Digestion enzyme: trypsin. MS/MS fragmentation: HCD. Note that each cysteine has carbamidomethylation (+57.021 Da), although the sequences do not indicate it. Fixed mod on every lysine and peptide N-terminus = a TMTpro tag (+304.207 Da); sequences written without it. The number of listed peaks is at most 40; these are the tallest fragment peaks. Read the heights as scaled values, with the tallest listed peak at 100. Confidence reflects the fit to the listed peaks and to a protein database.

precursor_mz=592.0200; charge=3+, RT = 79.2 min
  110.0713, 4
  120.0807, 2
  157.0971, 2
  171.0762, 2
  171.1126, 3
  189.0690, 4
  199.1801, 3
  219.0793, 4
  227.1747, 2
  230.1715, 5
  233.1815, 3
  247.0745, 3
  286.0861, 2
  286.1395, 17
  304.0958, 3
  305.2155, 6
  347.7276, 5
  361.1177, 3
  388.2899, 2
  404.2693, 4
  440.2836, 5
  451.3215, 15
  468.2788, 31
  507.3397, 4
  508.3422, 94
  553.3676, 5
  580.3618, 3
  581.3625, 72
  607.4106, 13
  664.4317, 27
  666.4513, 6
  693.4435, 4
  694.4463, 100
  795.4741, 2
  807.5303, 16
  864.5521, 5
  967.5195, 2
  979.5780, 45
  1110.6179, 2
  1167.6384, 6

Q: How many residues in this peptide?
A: It contains 11 residues.

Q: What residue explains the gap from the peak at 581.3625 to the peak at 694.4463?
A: The observed gap, 113.0838, agrees with the residue mass of leucine or isoleucine (L/I), 113.0841.

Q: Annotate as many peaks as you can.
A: 451.3215 -> y1 +K | 508.3422 -> y2 +G | 607.4106 -> y3 +V | 664.4317 -> y4 +G | 795.4741 -> y5 +M | 967.5195 -> y7 +GD | 468.2788 -> b1 +Y | 581.3625 -> b2 +I | 694.4463 -> b3 +I | 807.5303 -> b4 +I | 864.5521 -> b5 +G | 979.5780 -> b6 +D | 1110.6179 -> b7 +M | 1167.6384 -> b8 +G | 440.2836 -> a1 | 553.3676 -> a2 | 666.4513 -> a3 | 157.0971 -> int. GV | 171.1126 -> int. IG | 189.0690 -> int. MG | 199.1801 -> int. II-CO | 219.0793 -> int. DM-CO | 227.1747 -> int. II | 247.0745 -> int. DM | 286.1395 -> int. IGD | 304.0958 -> int. GDM | 361.1177 -> int. GDMG | 305.2155 -> cleaved tag

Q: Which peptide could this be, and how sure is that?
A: YIIIGDMGVGK
ID confidence: near certain, 99%

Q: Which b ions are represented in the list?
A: b1, b2, b3, b4, b5, b6, b7 and b8.